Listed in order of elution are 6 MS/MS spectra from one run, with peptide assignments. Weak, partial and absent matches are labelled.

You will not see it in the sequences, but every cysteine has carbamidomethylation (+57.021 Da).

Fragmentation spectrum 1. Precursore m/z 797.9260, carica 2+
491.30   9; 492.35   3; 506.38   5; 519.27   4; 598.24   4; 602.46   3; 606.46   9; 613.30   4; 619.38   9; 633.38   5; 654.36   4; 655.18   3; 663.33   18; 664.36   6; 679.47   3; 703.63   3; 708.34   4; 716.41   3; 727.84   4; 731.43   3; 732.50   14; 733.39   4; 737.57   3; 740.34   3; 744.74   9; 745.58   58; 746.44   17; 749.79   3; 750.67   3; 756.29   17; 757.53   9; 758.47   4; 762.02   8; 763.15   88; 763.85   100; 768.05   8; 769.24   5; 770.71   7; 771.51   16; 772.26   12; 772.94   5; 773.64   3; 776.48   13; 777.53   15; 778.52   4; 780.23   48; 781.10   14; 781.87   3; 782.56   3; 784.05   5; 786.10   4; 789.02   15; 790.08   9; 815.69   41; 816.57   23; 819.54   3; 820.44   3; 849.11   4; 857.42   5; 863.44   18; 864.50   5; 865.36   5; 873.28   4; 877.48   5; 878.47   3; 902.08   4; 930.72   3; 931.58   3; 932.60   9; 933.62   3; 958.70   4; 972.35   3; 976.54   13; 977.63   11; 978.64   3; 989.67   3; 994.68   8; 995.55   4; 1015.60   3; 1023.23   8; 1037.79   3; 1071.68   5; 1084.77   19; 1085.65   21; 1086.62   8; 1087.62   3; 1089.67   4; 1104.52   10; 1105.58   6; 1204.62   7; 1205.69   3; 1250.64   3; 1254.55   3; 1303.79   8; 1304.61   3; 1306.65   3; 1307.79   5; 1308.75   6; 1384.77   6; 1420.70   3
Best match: YKVDIISIGN[Deamidated]GTASR
Posterior probability: 99%
Not ruled out: nothing close
Precursor error: +0.8 ppm; Share of listed intensity explained: 22%; Residues whose order the peaks leave open: Y1-K2, G11-S14
Fragment ions: 491.30 y5 | 606.46 y6 | 663.33 y7 | 776.48 y8 | 863.44 y9 | 976.54 y10 | 1089.67 y11 | 1204.62 y12 | 1303.79 y13 | 506.38 b4 | 619.38 b5 | 732.50 b6 | 819.54 b7 | 932.60 b8 | 989.67 b9 | 1104.52 b10 | 1420.70 b14 | 1071.68 y11-H2O | 789.02 precursor-H2O++ | 492.35 y5 13C | 664.36 y7 13C | 733.39 b6 13C | 864.50 y9 13C | 933.62 b8 13C | 1105.58 b10 13C | 1205.69 y12 13C | 1304.61 y13 13C

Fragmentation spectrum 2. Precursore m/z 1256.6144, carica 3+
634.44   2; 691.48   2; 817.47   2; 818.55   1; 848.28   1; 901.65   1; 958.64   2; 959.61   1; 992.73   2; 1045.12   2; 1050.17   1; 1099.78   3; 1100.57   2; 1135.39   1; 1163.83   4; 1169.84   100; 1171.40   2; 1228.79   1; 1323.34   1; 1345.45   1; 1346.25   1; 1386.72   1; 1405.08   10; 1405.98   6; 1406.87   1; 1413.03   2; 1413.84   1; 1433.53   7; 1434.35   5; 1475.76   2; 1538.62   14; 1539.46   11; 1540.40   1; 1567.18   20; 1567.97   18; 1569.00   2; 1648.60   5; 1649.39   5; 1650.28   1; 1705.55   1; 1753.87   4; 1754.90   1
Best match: FLPLYGPLGPGAQSVAVDSSDKDEN[Deamidated]FEDGVVQTTGR with an M+1 precursor
Posterior probability: 85%
Not ruled out: FLPLYGPLGPGAQSVAVDSSDKDENFEDGVVQ[Deamidated]TTGR with an M+1 precursor, probability 5%
Share of listed intensity explained: 63%; Residues whose order the peaks leave open: F1-L2, P3-Y5, P7-L8, P10-D28, G29-R36
Fragment ions (top candidate): 817.47 y8 | 1405.08 y27++ | 1538.62 y30++ | 1567.18 y31++ | 1753.87 y34++ | 1169.84 y34+++ | 634.44 b5 | 691.48 b6 | 901.65 b8 | 958.64 b9 | 1475.76 b28++ | 818.55 y8 13C | 959.61 b9 13C

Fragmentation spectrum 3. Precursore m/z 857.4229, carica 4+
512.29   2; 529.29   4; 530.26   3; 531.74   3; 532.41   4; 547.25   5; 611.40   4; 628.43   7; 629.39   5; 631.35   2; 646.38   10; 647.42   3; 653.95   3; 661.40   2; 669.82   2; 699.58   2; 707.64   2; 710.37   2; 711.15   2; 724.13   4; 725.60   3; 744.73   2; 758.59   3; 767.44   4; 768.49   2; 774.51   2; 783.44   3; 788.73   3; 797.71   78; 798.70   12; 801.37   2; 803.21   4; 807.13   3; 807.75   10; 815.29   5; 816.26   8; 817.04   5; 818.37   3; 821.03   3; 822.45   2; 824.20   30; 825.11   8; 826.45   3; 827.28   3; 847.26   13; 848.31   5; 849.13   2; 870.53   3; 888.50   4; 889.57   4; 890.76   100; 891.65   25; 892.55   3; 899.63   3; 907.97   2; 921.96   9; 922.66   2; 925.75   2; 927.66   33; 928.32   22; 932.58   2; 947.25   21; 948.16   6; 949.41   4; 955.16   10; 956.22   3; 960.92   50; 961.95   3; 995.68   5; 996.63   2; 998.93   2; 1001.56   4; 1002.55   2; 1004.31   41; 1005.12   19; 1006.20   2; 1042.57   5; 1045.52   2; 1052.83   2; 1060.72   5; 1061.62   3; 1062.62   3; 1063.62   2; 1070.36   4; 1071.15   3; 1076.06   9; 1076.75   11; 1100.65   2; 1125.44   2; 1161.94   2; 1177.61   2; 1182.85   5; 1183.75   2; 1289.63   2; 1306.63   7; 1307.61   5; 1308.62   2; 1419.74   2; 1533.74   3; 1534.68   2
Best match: TVTNMVN[Deamidated]GMLDELNISVPVALHLDHGSYEGAK with an M+1 precursor
Posterior probability: 90%
Not ruled out: nothing close
Share of listed intensity explained: 58%; Residues whose order the peaks leave open: T1-V2, T3-M5, N7-G8, P18-H22, L23-K32
Fragment ions: 1076.75 y10 | 797.71 y15++ | 847.26 y16++ | 890.76 y17++ | 947.25 y18++ | 1004.31 y19++ | 1060.72 y20++ | 927.66 y26+++ | 960.92 y27+++ | 1076.06 y30+++ | 547.25 b5 | 646.38 b6 | 818.37 b8 | 949.41 b9 | 1062.62 b10 | 1177.61 b11 | 1306.63 b12 | 1419.74 b13 | 1533.74 b14 | 824.20 b15++ | 529.29 b5-H2O | 647.42 b6 13C | 1063.62 b10 13C | 1307.61 b12 13C | 1534.68 b14 13C

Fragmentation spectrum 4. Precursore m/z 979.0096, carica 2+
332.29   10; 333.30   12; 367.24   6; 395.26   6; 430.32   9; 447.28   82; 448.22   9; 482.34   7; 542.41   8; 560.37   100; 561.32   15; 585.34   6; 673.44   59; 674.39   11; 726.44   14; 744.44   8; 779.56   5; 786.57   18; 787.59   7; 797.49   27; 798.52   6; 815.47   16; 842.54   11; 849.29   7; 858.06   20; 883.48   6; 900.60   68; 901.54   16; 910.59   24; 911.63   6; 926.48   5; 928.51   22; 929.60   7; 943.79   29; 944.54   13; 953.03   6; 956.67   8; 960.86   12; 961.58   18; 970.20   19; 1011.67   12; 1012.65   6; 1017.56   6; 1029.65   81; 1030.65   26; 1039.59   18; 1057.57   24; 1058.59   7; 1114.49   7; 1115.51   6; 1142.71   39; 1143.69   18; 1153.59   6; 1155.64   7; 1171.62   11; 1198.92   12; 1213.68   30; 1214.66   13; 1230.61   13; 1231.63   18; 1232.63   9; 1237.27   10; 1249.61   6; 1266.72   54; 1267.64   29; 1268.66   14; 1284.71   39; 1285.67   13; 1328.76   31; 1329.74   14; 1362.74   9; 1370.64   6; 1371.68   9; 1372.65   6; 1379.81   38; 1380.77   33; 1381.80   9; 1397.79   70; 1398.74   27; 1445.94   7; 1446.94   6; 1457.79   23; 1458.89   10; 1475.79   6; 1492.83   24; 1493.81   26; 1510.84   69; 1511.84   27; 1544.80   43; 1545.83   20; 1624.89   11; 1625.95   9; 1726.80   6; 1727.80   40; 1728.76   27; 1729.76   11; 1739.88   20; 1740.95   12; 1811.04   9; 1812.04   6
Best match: ELGLSEDALENLIINN[Deamidated]AK
Posterior probability: 75%
Not ruled out: ELGLSEDALENLIIN[Deamidated]NAK, probability 20%
Fragment ions (top candidate): 333.30 y3 | 447.28 y4 | 560.37 y5 | 673.44 y6 | 786.57 y7 | 900.60 y8 | 1029.65 y9 | 1142.71 y10 | 1213.68 y11 | 1328.76 y12 | 1457.79 y13 | 1544.80 y14 | 858.06 y16++ | 744.44 b7 | 815.47 b8 | 928.51 b9 | 1057.57 b10 | 1171.62 b11 | 1284.71 b12 | 1397.79 b13 | 1510.84 b14 | 1624.89 b15 | 1739.88 b16 | 430.32 y4-NH3 | 542.41 y5-H2O | 883.48 y8-NH3 | 395.26 b4-H2O | 482.34 b5-H2O | 726.44 b7-H2O | 797.49 b8-H2O | 910.59 b9-H2O | 1039.59 b10-H2O | 1153.59 b11-H2O | 1266.72 b12-H2O | 1379.81 b13-H2O | 1492.83 b14-H2O | 1493.81 b14-NH3 | 1811.04 b17 or y17-NH3 | 970.20 precursor-H2O++ | 448.22 y4 13C | 561.32 y5 13C | 674.39 y6 13C | 798.52 b8-H2O 13C | 901.54 y8 13C | 911.63 b9-H2O 13C | 929.60 b9 13C | 1030.65 y9 13C | 1058.59 b10 13C | 1143.69 y10 13C | 1214.66 y11 13C | 1285.67 b12 13C | 1329.74 y12 13C | 1380.77 b13-H2O 13C | 1398.74 b13 13C | 1458.89 y13 13C | 1511.84 b14 13C | 1545.83 y14 13C | 1625.95 b15 13C | 1740.95 b16 13C

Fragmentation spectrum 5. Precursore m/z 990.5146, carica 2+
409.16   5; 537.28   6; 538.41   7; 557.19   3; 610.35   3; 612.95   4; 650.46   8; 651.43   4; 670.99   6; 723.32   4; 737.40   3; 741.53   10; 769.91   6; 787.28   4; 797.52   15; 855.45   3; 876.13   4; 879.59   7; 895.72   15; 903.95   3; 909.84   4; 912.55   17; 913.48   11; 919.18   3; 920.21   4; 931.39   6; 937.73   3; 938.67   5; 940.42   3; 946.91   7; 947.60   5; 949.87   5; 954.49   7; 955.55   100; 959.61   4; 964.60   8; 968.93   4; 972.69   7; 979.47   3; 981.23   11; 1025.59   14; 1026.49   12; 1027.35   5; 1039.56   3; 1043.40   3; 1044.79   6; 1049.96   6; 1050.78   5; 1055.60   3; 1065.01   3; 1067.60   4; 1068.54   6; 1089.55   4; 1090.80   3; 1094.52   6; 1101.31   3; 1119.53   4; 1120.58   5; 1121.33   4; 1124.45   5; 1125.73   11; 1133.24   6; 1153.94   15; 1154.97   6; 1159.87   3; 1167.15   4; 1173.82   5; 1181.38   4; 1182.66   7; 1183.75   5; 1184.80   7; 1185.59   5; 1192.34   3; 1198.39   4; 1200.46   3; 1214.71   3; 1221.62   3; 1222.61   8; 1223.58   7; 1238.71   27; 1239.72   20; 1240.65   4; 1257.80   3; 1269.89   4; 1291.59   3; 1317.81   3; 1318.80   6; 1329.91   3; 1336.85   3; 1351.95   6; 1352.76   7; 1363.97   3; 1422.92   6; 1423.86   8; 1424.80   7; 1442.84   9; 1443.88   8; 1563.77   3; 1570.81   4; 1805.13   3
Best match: LEGEQAINVLDFLQSFR with an M+1 precursor
Posterior probability: 99%
Not ruled out: nothing close
Share of listed intensity explained: 29%; Residues whose order the peaks leave open: L1-Q5, A6-I7, S15-F16
Fragment ions: 537.28 y4 | 650.46 y5 | 797.52 y6 | 912.55 y7 | 1025.59 y8 | 1238.71 y10 | 1422.92 y12 | 741.53 b7 | 855.45 b8 | 954.49 b9 | 1067.60 b10 | 1182.66 b11 | 1442.84 b13 | 1570.81 b14 | 1805.13 b16 | 610.35 b6-H2O | 981.23 precursor-H2O++ | 651.43 y5 13C | 913.48 y7 13C | 1183.75 b11 13C | 1239.72 y10 13C | 1443.88 b13 13C

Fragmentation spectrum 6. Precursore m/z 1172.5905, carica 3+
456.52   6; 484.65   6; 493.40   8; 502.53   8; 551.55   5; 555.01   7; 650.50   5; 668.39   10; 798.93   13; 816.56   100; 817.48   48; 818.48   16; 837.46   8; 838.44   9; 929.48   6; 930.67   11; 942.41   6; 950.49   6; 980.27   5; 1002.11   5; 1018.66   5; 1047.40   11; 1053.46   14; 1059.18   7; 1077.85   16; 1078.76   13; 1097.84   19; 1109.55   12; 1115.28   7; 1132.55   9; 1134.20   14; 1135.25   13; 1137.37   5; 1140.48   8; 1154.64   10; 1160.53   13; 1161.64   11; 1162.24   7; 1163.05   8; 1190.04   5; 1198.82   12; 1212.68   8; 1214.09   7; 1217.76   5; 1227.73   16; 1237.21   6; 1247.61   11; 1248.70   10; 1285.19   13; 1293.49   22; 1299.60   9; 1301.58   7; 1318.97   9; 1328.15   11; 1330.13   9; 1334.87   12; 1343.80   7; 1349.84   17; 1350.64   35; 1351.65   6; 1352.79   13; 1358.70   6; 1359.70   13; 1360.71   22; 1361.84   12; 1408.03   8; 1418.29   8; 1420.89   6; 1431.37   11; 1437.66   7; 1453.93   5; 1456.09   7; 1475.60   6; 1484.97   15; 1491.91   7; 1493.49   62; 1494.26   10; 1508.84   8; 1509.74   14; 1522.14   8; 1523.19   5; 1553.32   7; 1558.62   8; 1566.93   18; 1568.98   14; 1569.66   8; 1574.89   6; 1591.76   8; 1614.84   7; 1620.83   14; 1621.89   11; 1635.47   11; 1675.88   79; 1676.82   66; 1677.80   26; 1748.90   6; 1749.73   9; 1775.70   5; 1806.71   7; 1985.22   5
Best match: ELMGVPDNYDILFLQGGGSTQFAMIPLN[Deamidated]LMTK with an M+1 precursor
Posterior probability: 80%
Not ruled out: ELMGVPDNYDILFLQGGGSTQ[Deamidated]FAMIPLNLMTK with an M+1 precursor, probability 5%
Fragment ions (top candidate): 930.67 y8 | 1132.55 y10 | 1508.84 y13 | 1330.13 y24++ | 1493.49 y27++ | 1247.61 b11 | 1360.71 b12 | 1620.83 b14 | 1748.90 b15 | 1227.73 b23++ | 1293.49 b24++ | 1349.84 b25++ | 1568.98 b29++ | 838.44 b8-H2O | 1109.55 b21-H2O++ | 1675.88 b31-H2O++ | 1361.84 b12 13C | 1621.89 b14 13C

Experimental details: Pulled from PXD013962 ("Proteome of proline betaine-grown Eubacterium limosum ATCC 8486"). The material is from Eubacterium limosum. Conditions of this sample: strain: ATCC 8486; material: cells; medium: defined medium with 50 mM proline betaine; treatment: growth substrate proline betaine. The protein sample was treated with trypsin for digestion. Mass spectrometer: Orbitrap Fusion. Fragment m/z values are accurate only to about 0.5.